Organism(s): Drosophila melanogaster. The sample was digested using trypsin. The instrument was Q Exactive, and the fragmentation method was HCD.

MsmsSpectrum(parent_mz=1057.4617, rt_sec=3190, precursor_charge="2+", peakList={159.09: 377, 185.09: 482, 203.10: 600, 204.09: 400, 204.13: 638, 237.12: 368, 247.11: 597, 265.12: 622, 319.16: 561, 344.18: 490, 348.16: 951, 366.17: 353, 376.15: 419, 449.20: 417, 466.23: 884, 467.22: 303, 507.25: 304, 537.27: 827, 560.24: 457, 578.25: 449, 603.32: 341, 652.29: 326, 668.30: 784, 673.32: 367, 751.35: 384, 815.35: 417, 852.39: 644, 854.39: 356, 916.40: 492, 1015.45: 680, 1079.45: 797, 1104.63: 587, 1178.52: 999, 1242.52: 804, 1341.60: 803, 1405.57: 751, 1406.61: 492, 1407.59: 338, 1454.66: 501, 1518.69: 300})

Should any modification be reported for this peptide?
Yes, the peptide is modified: oxidation on M11.

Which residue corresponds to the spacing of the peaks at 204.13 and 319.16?
Measured gap 115.03 versus residue mass 115.03: a match to aspartate (D).

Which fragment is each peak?
y2 204.13, y3 319.16, y4 466.23, y5 537.27, y6 668.30, y7 815.35, y8 916.40, y9 1079.45, y10 1242.52, y11 1405.57, y12 1518.69, b2 203.10, b3 366.17, b4 467.22, y7-CH4SO 751.35, y8-CH4SO 852.39, y9-CH4SO 1015.45, y10-CH4SO 1178.52, y12-CH4SO 1454.66, b2-H2O 185.09, b3-H2O 348.16, b4-H2O 449.20, b5-H2O 578.25, b7-H2O 854.39, internal TY-CO 237.12, internal TY-H2O 247.11, internal TY 265.12, internal TEL 344.18, internal YTEL 507.25

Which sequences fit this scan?
TTYTELYYYTM[Oxidation]MAFDGK (90%); or TTYTELYYYTMM[Oxidation]AFDGK (10%)
Too few site-determining ions to place the modification firmly.